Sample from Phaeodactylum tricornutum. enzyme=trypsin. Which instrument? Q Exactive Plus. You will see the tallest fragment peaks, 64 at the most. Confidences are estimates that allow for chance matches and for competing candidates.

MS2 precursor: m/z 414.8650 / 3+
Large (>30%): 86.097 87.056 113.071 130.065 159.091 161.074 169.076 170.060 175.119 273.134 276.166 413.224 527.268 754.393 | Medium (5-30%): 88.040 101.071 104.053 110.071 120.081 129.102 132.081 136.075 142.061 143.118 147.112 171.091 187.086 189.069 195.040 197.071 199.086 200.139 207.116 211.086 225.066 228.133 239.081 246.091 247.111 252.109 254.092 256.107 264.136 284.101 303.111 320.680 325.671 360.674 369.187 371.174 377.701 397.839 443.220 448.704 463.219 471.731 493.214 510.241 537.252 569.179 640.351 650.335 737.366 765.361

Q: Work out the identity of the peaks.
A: y1 +R 175.12 | y2 +T 276.17 | y3 +H 413.22 | y3(2+) 207.12 | y4 +N 527.27 | y4(2+) 264.14 | y5 +I 640.35 | y5(2+) 320.68 | y6 +N 754.39 | y6(2+) 377.70 | y7(2+) +M 443.22 | y8(2+) +G 471.73 | y4-NH3 510.24 | y6-NH3 737.37 | y6-NH3(2+) 369.19 | y8-NH3(2+) 463.22 | b2-NH3 284.10 | a1 87.06 | a2 273.13 | internal-GM-CO 161.07 | internal-GM 189.07 | internal-NI-CO 200.14 | internal-NI 228.13 | internal-MN 246.09 | internal-NH 252.11 | internal-GMN 303.11 | imm L/I 86.10 | imm M 104.05 | imm H 110.07 | imm W 159.09

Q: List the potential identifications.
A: {"NWGMNINHTR": "high, 99%"}

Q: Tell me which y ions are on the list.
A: y1, y2, y3, y4, y5, y6, y7 and y8.

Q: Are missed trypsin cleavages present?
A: No.

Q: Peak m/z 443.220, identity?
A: Peak at m/z 443.220, assigned y7(2+): the last 7 residues (MNINHTR), charge 2+.